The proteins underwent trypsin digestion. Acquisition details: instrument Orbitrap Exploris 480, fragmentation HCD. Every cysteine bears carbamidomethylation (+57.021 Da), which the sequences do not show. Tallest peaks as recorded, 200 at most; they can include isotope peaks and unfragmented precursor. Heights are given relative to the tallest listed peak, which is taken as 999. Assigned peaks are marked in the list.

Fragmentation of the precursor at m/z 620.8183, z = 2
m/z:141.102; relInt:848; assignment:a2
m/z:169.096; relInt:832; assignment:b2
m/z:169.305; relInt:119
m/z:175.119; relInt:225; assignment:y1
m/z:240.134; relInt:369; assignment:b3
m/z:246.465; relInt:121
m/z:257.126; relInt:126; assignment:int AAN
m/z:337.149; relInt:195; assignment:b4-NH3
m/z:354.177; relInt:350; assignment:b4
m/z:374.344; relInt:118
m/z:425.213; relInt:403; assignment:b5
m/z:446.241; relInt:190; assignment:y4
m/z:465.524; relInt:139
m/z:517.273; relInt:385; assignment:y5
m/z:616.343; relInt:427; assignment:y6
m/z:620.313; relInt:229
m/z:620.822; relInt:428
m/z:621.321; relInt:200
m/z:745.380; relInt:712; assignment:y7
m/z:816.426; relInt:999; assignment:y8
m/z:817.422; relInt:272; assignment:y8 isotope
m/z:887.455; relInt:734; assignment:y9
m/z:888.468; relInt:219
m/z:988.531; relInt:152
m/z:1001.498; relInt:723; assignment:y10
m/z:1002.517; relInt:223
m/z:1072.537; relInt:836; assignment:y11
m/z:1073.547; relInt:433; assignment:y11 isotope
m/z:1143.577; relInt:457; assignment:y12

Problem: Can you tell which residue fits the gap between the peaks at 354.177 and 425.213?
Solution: Here the gap is 71.036, a match for alanine (A) with its residue mass of 71.037.

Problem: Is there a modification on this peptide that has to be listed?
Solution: No.

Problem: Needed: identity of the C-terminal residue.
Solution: Arginine (R).

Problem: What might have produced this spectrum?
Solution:
  PAANAAEVAAAER	99%

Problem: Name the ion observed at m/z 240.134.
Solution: Identity of m/z 240.134: b3 - the first 3 residues (PAA), charge 1+.

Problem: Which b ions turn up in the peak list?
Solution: b2, b3, b4 and b5.

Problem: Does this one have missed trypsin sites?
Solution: It has none.

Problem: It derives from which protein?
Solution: Eukaryotic translation initiation factor 4 gamma 3 (BV898_07212, A0A1W0WUA0, Hypsibius exemplaris), residues 588 to 600.